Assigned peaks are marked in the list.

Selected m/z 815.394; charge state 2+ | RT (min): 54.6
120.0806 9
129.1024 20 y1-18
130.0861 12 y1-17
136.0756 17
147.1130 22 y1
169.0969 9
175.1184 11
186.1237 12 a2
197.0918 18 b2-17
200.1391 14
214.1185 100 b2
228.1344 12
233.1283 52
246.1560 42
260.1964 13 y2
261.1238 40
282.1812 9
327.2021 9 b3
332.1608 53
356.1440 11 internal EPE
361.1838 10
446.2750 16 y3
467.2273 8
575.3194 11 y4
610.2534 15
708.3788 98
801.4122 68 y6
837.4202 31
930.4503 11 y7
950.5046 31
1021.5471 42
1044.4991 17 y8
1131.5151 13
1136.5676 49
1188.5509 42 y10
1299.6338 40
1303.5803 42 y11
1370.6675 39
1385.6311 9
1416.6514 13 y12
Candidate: VNLN[Deamidated]GSNEPEEWIK - confident, 99%
Modifications: deamidation on N4
Chemical formula: C71H108N18O26
Bond coverage: 10 of 13
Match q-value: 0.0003
Observed mass: 1628.773 Da
Residues the ladder does not order: V1-N2, G5-S6, P9-E10

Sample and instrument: The sample derives from Maribacter sp. MAR_2009_72. Experimental condition: strain: MAR_2009_72 (DSM 29384); material: cells; medium: HaHa_100V with 0.3 g/L casamino acids; treatment: galactose; dose: 2 g/L; time: harvest at OD600 0.25. The enzyme used for digestion was trypsin. MS2 spectra: HCD, acquired on Q Exactive HF.